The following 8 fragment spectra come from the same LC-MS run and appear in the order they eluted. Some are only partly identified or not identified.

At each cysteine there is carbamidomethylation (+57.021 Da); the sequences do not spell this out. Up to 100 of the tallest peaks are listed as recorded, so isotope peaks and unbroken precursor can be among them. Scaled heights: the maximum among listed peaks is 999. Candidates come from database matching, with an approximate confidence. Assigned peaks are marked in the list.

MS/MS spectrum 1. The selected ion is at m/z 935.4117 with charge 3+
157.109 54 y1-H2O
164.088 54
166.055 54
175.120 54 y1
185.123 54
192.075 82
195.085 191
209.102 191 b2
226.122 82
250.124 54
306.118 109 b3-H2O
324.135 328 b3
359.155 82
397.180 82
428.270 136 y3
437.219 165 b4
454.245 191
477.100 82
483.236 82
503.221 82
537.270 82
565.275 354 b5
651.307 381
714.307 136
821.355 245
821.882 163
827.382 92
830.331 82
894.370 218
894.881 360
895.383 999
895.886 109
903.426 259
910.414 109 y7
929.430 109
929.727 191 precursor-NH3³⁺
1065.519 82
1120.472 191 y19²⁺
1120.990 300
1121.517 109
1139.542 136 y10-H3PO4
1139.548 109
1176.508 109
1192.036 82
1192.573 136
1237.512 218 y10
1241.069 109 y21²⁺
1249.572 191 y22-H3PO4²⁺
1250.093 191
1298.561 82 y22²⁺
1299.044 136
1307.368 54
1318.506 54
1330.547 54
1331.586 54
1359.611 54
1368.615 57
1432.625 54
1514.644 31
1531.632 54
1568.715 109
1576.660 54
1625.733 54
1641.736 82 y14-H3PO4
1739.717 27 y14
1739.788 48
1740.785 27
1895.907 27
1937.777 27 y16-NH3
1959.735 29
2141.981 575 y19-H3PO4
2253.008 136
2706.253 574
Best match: AHDLQPSTSQPEFEPDDSEVS[+79.9663]PRR
Match probability: 85%
Lower-ranked matches: AHDLQPSTSQPEFEPDDS[+79.9663]EVSPRR - 5%

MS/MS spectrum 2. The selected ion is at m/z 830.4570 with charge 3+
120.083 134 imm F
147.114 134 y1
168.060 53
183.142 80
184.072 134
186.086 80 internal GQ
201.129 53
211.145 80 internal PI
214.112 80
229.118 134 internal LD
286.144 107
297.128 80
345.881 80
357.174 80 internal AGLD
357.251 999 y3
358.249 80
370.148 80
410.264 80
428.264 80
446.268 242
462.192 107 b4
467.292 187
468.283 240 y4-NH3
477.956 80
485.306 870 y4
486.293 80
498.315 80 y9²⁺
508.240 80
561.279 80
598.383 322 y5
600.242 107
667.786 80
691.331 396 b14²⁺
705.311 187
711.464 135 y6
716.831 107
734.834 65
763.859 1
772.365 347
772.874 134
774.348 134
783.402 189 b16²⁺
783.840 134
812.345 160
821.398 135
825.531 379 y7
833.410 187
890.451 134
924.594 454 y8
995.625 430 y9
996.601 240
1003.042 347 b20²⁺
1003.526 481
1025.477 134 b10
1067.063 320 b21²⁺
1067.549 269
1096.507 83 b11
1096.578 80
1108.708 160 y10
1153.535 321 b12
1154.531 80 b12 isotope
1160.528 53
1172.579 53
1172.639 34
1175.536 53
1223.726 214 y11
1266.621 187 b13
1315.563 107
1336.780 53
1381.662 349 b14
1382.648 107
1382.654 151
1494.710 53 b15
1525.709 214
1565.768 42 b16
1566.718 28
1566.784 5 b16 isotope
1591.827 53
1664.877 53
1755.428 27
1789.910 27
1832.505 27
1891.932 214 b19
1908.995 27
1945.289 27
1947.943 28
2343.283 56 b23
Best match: FGQELAHGANAGLDIAVNLLQPIK
Match probability: 99%

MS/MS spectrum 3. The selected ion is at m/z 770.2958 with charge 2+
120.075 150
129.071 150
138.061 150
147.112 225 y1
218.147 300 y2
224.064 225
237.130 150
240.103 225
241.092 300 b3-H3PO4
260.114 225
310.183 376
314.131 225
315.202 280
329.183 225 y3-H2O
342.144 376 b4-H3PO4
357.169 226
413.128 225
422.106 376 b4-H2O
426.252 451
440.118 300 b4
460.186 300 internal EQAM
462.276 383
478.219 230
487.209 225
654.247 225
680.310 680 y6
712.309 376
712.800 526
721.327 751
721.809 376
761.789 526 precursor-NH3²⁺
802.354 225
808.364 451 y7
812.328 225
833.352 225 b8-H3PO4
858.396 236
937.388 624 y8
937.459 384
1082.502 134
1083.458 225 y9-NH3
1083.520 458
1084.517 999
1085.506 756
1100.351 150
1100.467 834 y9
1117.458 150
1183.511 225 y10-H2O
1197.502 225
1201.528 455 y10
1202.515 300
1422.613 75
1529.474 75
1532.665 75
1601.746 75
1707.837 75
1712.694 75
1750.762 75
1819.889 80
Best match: S[+79.9663]GNTYEQAMMEAK
Match probability: 98%

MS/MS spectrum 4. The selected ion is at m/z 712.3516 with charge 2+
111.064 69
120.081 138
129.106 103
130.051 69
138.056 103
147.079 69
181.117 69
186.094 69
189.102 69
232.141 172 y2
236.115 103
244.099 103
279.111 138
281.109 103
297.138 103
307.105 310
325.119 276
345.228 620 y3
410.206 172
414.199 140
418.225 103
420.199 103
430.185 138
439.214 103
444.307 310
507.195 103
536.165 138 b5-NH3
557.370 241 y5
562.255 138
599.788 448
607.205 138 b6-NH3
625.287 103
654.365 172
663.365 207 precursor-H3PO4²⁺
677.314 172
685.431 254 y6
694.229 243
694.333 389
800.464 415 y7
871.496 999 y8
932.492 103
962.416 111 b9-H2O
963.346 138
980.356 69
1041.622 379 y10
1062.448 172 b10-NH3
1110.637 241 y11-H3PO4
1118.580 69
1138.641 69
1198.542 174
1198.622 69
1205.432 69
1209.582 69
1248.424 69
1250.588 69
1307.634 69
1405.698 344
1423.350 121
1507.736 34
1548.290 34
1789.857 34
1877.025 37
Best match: QSS[+79.9663]GLADQLVLGR
Match probability: 70%
Lower-ranked matches: QS[+79.9663]SGLADQLVLGR - 25%

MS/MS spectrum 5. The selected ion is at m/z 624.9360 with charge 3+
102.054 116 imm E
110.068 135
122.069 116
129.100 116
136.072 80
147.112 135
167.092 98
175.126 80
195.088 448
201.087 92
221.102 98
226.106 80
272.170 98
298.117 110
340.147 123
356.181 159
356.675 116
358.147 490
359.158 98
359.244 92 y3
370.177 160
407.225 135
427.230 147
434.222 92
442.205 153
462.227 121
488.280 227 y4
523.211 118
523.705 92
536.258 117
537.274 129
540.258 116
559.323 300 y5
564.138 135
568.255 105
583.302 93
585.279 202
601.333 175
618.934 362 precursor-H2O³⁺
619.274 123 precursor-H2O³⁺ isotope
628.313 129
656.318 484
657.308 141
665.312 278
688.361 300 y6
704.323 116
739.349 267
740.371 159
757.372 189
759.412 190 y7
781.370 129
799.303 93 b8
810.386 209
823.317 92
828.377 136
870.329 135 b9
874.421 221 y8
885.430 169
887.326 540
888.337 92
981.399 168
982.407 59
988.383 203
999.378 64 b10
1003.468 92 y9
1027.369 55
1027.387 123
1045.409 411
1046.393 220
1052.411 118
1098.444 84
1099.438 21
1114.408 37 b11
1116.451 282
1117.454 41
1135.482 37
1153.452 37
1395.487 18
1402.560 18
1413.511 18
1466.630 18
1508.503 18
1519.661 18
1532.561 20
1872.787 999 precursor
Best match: KGSS[+79.9663]NSGTAEDAEAEAIR
Match probability: 30%
Lower-ranked matches: KGSSNS[+79.9663]GTAEDAEAEAIR - 25%; KGS[+79.9663]SNSGTAEDAEAEAIR - 25%; KGSSNSGT[+79.9663]AEDAEAEAIR - 5%

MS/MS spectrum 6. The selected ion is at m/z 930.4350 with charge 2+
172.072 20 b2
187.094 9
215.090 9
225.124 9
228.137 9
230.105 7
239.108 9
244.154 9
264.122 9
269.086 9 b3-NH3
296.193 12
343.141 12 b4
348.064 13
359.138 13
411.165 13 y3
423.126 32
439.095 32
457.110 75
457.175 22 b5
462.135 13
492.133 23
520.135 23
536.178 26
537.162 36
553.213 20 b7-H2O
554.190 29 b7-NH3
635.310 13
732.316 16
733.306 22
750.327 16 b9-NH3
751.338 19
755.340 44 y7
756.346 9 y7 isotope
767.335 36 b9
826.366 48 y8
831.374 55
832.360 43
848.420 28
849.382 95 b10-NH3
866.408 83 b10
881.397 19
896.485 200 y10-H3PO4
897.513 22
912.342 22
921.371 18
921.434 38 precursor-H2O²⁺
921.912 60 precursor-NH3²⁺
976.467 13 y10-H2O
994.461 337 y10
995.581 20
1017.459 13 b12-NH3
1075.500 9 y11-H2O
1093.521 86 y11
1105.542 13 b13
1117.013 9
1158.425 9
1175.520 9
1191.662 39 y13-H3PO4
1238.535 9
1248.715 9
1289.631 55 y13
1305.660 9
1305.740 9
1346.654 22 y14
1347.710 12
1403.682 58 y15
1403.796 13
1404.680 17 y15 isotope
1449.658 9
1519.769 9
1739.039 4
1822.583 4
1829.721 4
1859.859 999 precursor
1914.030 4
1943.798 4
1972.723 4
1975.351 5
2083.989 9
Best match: NGNGNGGPVVPAAGTSVS[+79.9663]PK
Match probability: 95%

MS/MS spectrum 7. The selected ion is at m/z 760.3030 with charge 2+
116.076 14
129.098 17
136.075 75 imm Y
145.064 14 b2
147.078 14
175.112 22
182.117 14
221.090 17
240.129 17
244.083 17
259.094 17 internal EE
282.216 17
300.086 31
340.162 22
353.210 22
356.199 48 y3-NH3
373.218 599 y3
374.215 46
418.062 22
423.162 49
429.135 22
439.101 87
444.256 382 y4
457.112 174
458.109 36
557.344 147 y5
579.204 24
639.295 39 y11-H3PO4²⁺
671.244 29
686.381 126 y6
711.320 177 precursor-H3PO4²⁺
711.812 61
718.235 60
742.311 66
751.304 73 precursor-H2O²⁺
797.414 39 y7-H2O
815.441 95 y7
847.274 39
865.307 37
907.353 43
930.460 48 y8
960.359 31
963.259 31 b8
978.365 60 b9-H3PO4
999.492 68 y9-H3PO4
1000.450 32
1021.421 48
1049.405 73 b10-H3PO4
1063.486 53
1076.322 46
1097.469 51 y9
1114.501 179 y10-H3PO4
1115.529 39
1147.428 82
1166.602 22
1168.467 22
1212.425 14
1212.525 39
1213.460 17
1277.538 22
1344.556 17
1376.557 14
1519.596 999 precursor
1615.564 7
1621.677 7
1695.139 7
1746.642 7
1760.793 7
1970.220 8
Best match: SGYDS[+79.9663]DEELAPTR
Match probability: 99%

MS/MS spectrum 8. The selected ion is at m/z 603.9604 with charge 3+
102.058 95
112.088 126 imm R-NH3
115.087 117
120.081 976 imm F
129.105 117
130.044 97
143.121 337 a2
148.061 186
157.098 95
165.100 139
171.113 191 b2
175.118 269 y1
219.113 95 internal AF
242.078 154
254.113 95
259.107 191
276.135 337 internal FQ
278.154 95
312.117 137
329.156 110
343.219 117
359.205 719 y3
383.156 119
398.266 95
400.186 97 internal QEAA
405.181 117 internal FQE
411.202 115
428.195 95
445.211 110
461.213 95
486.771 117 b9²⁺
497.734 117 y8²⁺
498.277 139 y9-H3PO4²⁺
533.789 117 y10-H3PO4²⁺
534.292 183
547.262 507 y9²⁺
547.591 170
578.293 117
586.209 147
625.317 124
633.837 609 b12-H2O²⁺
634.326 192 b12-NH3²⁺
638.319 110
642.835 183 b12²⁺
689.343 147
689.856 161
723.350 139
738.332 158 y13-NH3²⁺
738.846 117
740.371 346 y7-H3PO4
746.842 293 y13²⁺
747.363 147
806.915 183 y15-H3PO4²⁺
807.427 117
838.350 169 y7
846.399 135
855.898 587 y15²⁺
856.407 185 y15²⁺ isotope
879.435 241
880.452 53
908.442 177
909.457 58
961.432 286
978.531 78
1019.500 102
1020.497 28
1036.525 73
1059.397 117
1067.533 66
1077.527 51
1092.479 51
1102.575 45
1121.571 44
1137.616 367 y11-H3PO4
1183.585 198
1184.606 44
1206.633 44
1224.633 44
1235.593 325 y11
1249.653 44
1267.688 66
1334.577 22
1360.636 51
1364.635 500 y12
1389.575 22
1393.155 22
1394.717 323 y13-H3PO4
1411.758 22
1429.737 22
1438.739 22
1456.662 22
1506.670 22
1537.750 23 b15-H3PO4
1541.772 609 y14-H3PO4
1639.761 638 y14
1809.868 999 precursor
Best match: VAFQEAAVRPSQS[+79.9663]PSR
Match probability: 95%

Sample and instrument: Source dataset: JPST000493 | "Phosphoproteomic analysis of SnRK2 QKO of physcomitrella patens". Sample details: organism: Physcomitrella patens. The protease here was trypsin. Acquisition was done on TripleTOF 5600.